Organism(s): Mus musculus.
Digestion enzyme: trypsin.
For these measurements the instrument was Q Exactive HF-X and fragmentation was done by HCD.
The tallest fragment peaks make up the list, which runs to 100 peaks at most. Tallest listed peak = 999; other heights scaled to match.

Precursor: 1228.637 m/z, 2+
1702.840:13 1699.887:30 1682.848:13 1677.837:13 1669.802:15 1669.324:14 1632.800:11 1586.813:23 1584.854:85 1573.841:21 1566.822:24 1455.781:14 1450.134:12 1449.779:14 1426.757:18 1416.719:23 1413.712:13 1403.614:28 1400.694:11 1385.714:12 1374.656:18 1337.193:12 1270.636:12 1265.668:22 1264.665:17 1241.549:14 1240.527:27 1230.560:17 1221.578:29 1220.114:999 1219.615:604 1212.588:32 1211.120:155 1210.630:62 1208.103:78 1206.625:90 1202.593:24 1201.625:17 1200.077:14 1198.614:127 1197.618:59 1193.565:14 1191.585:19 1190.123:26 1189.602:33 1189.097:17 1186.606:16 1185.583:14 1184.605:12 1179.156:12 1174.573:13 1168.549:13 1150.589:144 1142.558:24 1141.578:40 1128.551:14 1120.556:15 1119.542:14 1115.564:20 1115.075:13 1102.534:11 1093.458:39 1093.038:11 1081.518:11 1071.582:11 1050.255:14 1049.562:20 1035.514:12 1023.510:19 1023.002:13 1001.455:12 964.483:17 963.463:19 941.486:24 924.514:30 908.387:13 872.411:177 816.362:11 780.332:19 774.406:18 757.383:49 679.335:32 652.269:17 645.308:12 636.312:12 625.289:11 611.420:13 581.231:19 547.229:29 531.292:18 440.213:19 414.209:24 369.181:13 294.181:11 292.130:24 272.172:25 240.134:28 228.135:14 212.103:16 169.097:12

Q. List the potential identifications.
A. RAGELTEDEVERVITIMQNPR - 99%

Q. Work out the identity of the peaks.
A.
212.103	int(NP)
272.172	y2
369.181	y3-NH3
414.209	b4
645.308	y5
757.383	b7
872.411	b8
1001.455	b9
1071.582	y9
1093.038	b19^2
1115.075	y19^2
1141.578	b20^2
1150.589	y20^2
1219.615	prec-H2O^2
1220.114	prec-NH3^2
1566.822	y13-H2O
1584.854	y13
1682.848	y14-NH3
1699.887	y14

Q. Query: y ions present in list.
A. y2, y5, y9, y13, y14, y19 and y20.

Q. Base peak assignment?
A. The peak at m/z 1220.114 is the ion prec-NH3^2, which here means the whole peptide after loss of ammonia.

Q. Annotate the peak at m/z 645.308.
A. The peak at m/z 645.308 is y5: the last 5 residues (MQNPR), charge 1+.